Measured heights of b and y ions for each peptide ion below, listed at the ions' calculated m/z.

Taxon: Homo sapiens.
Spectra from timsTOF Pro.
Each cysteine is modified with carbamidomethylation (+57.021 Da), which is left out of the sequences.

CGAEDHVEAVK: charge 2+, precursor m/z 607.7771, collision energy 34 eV
[
289.10[100] b3
545.33[62] y5
997.49[52] y9
670.22[50] b6
1054.52[33] y10
926.46[32] y8
797.42[31] y7
446.26[31] y4
533.17[26] b5
1068.44[25] b10
682.39[22] y6
969.37[22] b9
769.29[19] b7
898.34[5] b8
]

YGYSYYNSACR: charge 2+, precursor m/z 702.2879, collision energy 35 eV
[
384.16[100] b3
335.15[90] y2
1183.48[66] y9
933.39[64] y7
406.19[51] y3
607.26[51] y5
493.22[47] y4
770.33[40] y6
634.25[38] b5
1020.42[34] y8
1240.51[31] y10
471.19[20] b4
911.36[13] b7
]

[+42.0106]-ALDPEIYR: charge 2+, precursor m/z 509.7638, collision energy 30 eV
[
439.22[100] b4
568.26[75] b5
580.31[72] y4
844.41[72] b7
338.18[68] y2
451.27[62] y3
342.17[60] b3
681.35[37] b6
]

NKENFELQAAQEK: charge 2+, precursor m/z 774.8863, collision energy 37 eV
[
633.30[100] b5
486.23[91] b4
372.19[87] b3
546.29[66] y5
1145.56[60] b10
1177.58[55] y10
762.34[42] b6
916.47[25] y8
787.43[22] y7
]

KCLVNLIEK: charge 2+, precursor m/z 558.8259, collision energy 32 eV
[
988.55[100] y8
828.52[88] y7
276.16[83] y2
502.32[65] y4
728.41[65] b6
501.29[58] b4
389.24[57] y3
616.37[54] y5
402.22[53] b3
289.13[47] b2
841.50[42] b7
615.33[31] b5
715.43[25] y6
970.54[14] b8
]

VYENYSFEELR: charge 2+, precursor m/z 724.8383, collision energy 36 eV
[
417.25[100] y3
669.29[100] b5
546.29[86] y4
392.18[80] b3
780.39[78] y6
1186.54[67] y9
693.36[64] y5
943.45[62] y7
506.22[58] b4
1057.49[48] y8
1349.60[30] y10
]

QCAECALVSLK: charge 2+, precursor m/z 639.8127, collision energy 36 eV
[
790.45[100] y7
919.49[94] y8
990.53[82] y9
260.20[76] y2
289.10[57] b2
630.42[57] y6
649.21[51] b5
446.30[49] y4
559.38[32] y5
833.33[28] b7
1150.56[20] y10
347.23[7] y3
]

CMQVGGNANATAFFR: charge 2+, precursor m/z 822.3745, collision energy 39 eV
[
1125.54[100] y11
932.37[86] b9
897.46[74] y8
576.23[71] b5
540.29[67] y4
420.14[66] b3
641.34[66] y5
469.26[65] y3
519.21[62] b4
1003.41[61] b10
747.29[59] b7
826.42[48] y7
1068.52[48] y10
712.38[47] y6
1224.61[42] y12
292.08[39] b2
818.33[38] b8
1011.50[36] y9
1175.49[20] b12
]

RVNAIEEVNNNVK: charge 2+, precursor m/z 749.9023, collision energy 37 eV
[
1253.62[100] b11
687.38[90] y6
683.38[77] b6
812.43[75] b7
474.27[70] y4
554.34[60] b5
911.49[53] b8
588.31[44] y5
1025.54[20] b9
]

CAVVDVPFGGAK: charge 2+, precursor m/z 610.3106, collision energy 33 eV
[
790.41[100] y8
331.14[68] b3
675.38[60] y7
576.31[55] y6
232.08[45] b2
889.48[44] y9
644.31[38] b6
332.19[36] y4
430.21[35] b4
479.26[24] y5
275.17[20] y3
545.24[20] b5
1059.58[14] y11
988.55[7] y10
]

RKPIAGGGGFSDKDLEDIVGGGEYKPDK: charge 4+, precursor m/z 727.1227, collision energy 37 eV
[
693.86[100] b14^2+
893.44[57] y8
872.44[54] b17^2+
487.29[50] y4
495.34[44] b4
950.46[34] y9
623.40[33] b6
359.19[32] y3
1049.53[32] y10
1143.59[29] b12
636.35[20] b13^2+
1386.71[17] b14
794.46[6] b9
]

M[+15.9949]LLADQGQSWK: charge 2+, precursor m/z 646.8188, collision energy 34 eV
[
919.43[100] y8
733.36[57] y6
848.39[44] y7
605.30[39] y5
548.28[32] y4
1032.51[31] y9
374.21[23] b3
261.13[23] b2
1145.59[17] y10
420.22[10] y3
]

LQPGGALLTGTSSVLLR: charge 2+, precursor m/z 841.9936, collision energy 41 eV
[
242.15[100] b2
832.49[67] y8
1009.57[54] b11
396.22[49] b4
1344.78[43] y14
775.47[42] y7
524.28[42] b6
1441.84[38] y15
933.54[37] y9
1046.62[32] y10
1159.70[32] y11
674.42[30] y6
637.37[30] b7
750.45[24] b8
500.36[4] y4
]

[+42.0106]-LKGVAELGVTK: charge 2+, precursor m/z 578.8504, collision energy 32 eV
[
810.47[100] b8
1010.59[49] b10
248.16[40] y2
347.23[38] y3
909.54[37] b9
341.22[28] b3
753.45[25] b7
]